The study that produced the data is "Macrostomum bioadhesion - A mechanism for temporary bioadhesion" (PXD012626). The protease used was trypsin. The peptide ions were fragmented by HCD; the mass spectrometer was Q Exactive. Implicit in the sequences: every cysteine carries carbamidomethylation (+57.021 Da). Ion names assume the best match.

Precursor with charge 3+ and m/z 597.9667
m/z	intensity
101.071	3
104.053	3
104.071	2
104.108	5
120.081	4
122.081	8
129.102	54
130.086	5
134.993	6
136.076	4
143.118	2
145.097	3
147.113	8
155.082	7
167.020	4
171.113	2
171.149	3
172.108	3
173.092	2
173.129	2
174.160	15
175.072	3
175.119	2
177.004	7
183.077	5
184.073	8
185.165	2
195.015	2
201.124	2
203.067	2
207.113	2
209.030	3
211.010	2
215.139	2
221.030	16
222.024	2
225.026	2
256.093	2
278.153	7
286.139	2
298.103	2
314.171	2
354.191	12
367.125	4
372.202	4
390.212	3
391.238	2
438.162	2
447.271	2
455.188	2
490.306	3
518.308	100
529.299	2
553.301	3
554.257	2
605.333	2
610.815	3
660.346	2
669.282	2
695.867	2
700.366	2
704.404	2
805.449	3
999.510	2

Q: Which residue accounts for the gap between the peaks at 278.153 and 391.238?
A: Taking the difference yields 113.085, in agreement with leucine or isoleucine (L/I), residue mass 113.084.

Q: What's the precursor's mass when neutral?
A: Multiplying (m/z − 1.00728) by 3 gives a neutral mass of 1790.878 Da.

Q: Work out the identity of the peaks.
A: y1 +K at 147.113, y2 +M at 278.153, y3 +L at 391.238, y4 +V at 490.306, y5 +D at 605.333, y6 +V at 704.404, y7 +T at 805.449, y10++ +GDK at 553.301, y11++ +D at 610.815, y12++ +V at 660.346, y13++ +A at 695.867, y1-H2O at 129.102, y1-NH3 at 130.086, b2-NH3 at 183.077, b3-NH3 at 298.103, b5-H2O at 455.188, b6-H2O at 554.257, b7-H2O at 669.282, a1 at 101.071, a2 at 172.108, immonium M at 104.053

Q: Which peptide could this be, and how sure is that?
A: QADSAVDGDKTVDVLMK (99%)